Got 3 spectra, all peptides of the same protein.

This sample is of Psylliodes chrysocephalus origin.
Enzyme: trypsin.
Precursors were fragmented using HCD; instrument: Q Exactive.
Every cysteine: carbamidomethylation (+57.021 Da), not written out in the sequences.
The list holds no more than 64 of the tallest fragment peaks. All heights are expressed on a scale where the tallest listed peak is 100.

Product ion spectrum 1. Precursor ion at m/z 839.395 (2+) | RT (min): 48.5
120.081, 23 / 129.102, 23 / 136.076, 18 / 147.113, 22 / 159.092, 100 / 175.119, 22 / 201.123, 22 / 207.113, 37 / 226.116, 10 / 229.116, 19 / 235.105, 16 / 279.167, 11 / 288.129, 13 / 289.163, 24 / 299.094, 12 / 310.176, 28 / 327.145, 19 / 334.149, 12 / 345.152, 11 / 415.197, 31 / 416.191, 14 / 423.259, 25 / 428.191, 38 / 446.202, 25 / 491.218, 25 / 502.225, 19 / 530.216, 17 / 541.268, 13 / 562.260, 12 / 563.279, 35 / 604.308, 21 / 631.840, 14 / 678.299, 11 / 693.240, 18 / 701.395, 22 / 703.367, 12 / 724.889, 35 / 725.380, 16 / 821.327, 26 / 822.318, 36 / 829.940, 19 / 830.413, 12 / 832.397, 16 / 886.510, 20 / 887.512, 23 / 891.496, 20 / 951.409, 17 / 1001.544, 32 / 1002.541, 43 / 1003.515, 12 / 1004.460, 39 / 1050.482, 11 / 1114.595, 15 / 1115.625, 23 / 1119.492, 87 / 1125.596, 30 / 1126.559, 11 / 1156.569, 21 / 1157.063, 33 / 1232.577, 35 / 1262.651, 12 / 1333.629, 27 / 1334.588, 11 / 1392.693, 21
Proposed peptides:
#1 ASWTIN(+0.98)GDEVISDNR - 90%
Marked peaks: 175.119 [y1], 289.163 [y2], 491.218 [y4], 604.308 [y5], 703.367 [y6], 1004.460 [y9], 1119.492 [y10], 1232.577 [y11], 1333.629 [y12], 345.152 [b3], 446.202 [b4], 327.145 [b3-H2O], 428.191 [b4-H2O], 541.268 [b5-H2O], 159.092 [immonium W]

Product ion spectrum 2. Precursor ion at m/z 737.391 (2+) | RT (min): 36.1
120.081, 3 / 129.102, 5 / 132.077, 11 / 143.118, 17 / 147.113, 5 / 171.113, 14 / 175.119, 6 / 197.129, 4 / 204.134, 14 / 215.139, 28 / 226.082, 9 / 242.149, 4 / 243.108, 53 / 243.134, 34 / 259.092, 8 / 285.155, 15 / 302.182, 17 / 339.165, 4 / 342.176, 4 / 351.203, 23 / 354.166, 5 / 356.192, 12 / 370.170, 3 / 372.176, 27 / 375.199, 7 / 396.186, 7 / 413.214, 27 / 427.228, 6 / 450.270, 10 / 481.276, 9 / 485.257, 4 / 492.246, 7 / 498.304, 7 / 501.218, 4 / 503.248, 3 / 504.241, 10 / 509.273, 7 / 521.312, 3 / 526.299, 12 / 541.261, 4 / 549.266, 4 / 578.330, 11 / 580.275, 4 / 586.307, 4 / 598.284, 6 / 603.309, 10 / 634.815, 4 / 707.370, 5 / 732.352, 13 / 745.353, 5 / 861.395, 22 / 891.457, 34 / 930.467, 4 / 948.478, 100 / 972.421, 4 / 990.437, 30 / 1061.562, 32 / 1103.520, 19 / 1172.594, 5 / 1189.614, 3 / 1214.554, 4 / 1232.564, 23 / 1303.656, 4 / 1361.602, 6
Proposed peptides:
#1 AVNQLGPSEGAVFGK - 99%
Marked peaks: 147.113 [y1], 204.134 [y2], 351.203 [y3], 450.270 [y4], 521.312 [y5], 578.330 [y6], 707.370 [y7], 891.457 [y9], 948.478 [y10], 1061.562 [y11], 1189.614 [y12], 1303.656 [y13], 171.113 [b2], 285.155 [b3], 413.214 [b4], 526.299 [b5], 129.102 [y1-H2O], 930.467 [y10-H2O], 1172.594 [y12-NH3], 586.307 [y12-H2O²⁺], 396.186 [b4-NH3], 509.273 [b5-NH3], 143.118 [a2], 498.304 [a5], 242.149 [int QL], 243.108 [int NQ], 342.176 [int VNQ], 356.192 [int NQL], 541.261 [int PSEGAV], 120.081 [immonium F]

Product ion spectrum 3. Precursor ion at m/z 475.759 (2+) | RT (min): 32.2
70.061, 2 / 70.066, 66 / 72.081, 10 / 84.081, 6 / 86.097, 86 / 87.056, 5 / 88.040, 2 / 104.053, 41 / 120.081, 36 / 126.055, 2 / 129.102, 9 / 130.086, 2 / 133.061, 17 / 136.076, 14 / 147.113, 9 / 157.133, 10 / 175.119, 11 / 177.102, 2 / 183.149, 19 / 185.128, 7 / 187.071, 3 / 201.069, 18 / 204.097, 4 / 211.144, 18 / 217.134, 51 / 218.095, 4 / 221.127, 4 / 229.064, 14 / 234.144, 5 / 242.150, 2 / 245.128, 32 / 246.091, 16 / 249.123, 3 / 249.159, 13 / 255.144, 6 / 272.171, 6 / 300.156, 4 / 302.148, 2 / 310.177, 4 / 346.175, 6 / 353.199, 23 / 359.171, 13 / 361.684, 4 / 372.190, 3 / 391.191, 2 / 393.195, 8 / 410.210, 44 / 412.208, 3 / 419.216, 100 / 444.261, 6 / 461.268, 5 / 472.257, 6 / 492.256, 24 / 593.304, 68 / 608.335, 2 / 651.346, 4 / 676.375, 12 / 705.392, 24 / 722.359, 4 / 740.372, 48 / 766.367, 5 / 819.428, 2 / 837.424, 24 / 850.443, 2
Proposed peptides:
#1 IPFTGYPR - 99%
Marked peaks: 175.119 [y1], 272.171 [y2], 492.256 [y4], 593.304 [y5], 740.372 [y6], 837.424 [y7], 419.216 [y7²⁺], 211.144 [b2], 255.144 [y2-NH3], 722.359 [y6-H2O], 361.684 [y6-H2O²⁺], 410.210 [y7-H2O²⁺], 183.149 [a2], 217.134 [int PF-CO], 221.127 [int FT-CO], 245.128 [int PF], 249.123 [int FT], 346.175 [int PFT], 70.066 [immonium P], 86.097 [immonium L/I], 120.081 [immonium F], 136.076 [immonium Y]

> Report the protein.
non-specific serine/threonine protein kinase (PSYICH_LOCUS4557, A0A9P0CR31).